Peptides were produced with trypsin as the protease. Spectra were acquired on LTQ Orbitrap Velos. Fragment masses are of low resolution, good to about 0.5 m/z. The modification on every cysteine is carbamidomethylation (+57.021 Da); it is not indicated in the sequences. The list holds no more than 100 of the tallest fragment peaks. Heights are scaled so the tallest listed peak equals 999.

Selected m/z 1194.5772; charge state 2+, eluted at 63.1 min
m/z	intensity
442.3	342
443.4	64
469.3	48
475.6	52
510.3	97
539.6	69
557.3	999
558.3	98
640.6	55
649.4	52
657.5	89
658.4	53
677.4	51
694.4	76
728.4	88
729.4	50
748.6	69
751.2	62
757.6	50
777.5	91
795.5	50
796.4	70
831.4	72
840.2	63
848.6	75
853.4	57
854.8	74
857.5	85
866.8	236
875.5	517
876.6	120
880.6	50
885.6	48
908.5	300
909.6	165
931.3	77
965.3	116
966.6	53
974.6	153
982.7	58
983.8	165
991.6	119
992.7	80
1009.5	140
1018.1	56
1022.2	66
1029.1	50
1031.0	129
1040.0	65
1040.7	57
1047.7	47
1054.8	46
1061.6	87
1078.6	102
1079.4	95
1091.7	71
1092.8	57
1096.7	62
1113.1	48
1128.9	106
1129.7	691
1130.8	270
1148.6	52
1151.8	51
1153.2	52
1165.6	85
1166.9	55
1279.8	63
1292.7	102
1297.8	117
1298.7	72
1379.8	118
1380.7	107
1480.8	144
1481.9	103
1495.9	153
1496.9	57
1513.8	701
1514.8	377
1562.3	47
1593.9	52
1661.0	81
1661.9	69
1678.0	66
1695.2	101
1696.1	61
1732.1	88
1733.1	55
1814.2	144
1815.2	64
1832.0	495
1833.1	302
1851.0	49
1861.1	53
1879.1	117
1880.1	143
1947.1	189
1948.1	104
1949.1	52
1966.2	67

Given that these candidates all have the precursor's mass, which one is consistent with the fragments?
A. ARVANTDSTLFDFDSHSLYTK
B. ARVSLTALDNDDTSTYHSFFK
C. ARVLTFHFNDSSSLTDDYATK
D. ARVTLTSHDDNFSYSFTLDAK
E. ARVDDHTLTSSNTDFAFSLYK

Candidate E. The b and y ions that match come to 7 for A, 7 for B, 3 for C, 7 for D and 32 for E.

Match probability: 0.99
Annotation: {"b5": 557.3, "b14": 1513.8, "y7": 875.5, "y16": 1832.0, "b14 isotope": 1514.8, "b4": 442.3, "y16 isotope": 1833.1, "b8": 908.5, "b16 2+": 866.8, "y17": 1947.1, "b18 2+": 983.8, "b8 isotope": 909.6, "b14-H2O": 1495.9, "y13": 1480.8, "b17 isotope": 1880.1, "b9": 1009.5, "y7 isotope": 876.6, "b9-H2O": 991.6, "y12": 1379.8, "b17": 1879.1, "b12": 1297.8, "y17-H2O 2+": 965.3, "y13 isotope": 1481.9, "y11": 1292.7, "b10-H2O": 1078.6, "b5 isotope": 558.3, "y4": 510.3, "b7-H2O": 777.5, "y5": 657.5, "b16": 1732.1, "y6": 728.4, "y7-H2O or b16-H2O 2+": 857.5, "b11-H2O": 1165.6, "b15": 1661.0, "b6": 694.4, "b12 isotope": 1298.7, "y9": 1091.7, "b15 isotope": 1661.9, "y15-NH3": 1678.0, "b4 isotope": 443.4, "b12-H2O": 1279.8, "b10": 1096.7, "y9 isotope": 1092.8, "b16 isotope": 1733.1, "b17-H2O": 1861.1, "y14": 1593.9, "b6-NH3": 677.4, "b7": 795.5, "a8": 880.6, "y6 isotope": 729.4, "a17": 1851.0}